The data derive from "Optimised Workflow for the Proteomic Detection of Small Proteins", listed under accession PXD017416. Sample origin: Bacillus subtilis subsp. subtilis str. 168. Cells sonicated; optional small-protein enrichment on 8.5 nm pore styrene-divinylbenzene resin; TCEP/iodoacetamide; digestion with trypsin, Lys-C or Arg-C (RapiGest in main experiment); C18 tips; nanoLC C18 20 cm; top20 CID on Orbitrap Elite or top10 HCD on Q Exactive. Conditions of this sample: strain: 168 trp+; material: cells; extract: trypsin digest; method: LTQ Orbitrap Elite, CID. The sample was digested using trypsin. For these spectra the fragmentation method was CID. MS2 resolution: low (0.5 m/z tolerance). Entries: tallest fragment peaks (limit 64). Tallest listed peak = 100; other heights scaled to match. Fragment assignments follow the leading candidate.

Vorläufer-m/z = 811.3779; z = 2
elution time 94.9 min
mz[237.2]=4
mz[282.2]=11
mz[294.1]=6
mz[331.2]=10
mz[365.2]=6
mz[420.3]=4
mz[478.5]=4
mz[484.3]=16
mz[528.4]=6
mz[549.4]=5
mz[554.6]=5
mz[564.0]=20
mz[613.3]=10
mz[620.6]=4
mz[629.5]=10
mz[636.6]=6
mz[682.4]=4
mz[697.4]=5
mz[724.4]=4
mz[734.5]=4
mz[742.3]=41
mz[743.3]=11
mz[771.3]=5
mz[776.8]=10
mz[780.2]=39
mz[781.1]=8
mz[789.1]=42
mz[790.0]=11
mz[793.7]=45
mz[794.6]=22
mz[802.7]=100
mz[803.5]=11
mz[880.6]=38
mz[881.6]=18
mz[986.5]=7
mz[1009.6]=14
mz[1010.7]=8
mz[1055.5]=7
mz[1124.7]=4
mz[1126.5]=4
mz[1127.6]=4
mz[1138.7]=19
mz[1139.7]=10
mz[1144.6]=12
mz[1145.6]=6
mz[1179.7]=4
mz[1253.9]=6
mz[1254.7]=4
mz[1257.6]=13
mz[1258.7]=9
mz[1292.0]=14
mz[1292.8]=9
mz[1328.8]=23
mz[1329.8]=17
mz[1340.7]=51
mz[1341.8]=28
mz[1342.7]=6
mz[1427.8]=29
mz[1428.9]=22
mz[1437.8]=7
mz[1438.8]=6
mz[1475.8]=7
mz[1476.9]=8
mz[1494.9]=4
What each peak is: 294.1: y2, 478.5: y4, 549.4: y5, 636.6: y6, 880.6: y8, 1009.6: y9, 1138.7: y10, 1340.7: y12, 1427.8: y13, 282.2: b2, 484.3: b4, 613.3: b5, 742.3: b6, 420.3: b7²⁺, 986.5: b8, 1144.6: b10, 1257.6: b11, 629.5: b11²⁺, 1328.8: b12, 1475.8: b13, 724.4: b6-H2O, 1055.5: b9-H2O, 1126.5: b10-H2O, 802.7: precursor-H2O²⁺, 743.3: b6 isotope, 881.6: y8 isotope, 1010.7: y9 isotope, 1139.7: y10 isotope, 1145.6: b10 isotope, 1258.7: b11 isotope, 1329.8: b12 isotope, 1341.8: y12 isotope, 1428.9: y13 isotope
Best hit: (+57.02)-HSSDEEPFSALAFK
Confidence in the match: possible
Other candidates: H(+57.02)SSDEEPFSALAFK, unlikely
Same sequence; the site is what is uncertain.